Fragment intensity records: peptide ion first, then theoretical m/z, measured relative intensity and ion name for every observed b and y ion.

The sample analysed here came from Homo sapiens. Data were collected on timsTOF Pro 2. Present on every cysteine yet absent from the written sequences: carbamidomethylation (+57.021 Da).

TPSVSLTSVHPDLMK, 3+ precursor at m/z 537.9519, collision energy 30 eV
278.153/0.317 <y(2)>
286.140/0.209 <b(3)>
370.692/0.417 <y(6)++>
385.208/0.417 <b(4)>
391.237/0.338 <y(3)>
420.226/0.338 <y(7)++>
472.240/0.201 <b(5)>
505.269/0.302 <b(10)++>
506.264/0.166 <y(4)>
514.266/0.309 <y(9)++>
570.808/0.403 <y(10)++>
585.324/0.094 <b(6)>
603.317/1.000 <y(5)>
611.309/0.273 <b(12)++>
614.324/0.532 <y(11)++>
663.858/0.072 <y(12)++>
686.372/0.223 <b(7)>
707.374/0.489 <y(13)++>
740.376/0.755 <y(6)>
773.404/0.079 <b(8)>
839.444/0.173 <y(7)>
872.472/0.166 <b(9)>
926.476/0.273 <y(8)>
1009.531/0.187 <b(10)>
1027.524/0.194 <y(9)>

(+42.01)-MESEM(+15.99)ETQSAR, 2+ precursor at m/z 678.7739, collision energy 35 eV
303.101/0.597 <b(2)>
333.188/0.746 <y(3)>
390.133/0.149 <b(3)>
461.247/1.000 <y(4)>
562.294/0.418 <y(5)>
666.211/0.702 <b(5)>
691.337/0.806 <y(6)>
795.254/0.328 <b(6)>
838.372/0.239 <y(7)>
967.415/0.597 <y(8)>
1054.447/0.403 <y(9)>
1183.490/0.358 <y(10)>

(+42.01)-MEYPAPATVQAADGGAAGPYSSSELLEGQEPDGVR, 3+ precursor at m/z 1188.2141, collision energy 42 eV
303.101/0.605 <b(2)>
331.209/0.310 <y(3)>
466.164/1.000 <b(3)>
543.289/0.704 <y(5)>
550.273/0.338 <y(10)++>
563.217/0.077 <b(4)>
634.254/0.401 <b(5)>
671.336/0.408 <y(12)++>
672.331/0.232 <y(6)>
758.368/0.077 <y(14)++>
800.390/0.169 <y(7)>
802.344/0.190 <b(7)>
857.411/0.232 <y(8)>
903.392/0.253 <b(8)>
931.942/0.416 <y(17)++>
960.453/0.211 <y(18)++>
986.454/0.275 <y(9)>
995.971/0.317 <y(19)++>
1002.460/0.169 <b(9)>
1088.511/0.338 <y(22)++>
1099.538/0.070 <y(10)>
1130.519/0.331 <b(10)>
1181.543/0.070 <y(24)++>
1217.062/0.275 <y(25)++>
1281.091/0.268 <y(26)++>
1465.194/0.197 <y(30)++>
1549.239/0.162 <y(32)++>

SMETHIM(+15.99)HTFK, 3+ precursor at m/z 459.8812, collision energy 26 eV
395.229/0.869 <y(3)>
465.237/0.803 <y(7)++>
515.761/1.000 <y(8)++>
580.282/0.656 <y(9)++>
586.229/0.754 <b(5)>
679.323/0.885 <y(5)>
792.407/0.164 <y(6)>
983.407/0.197 <b(8)>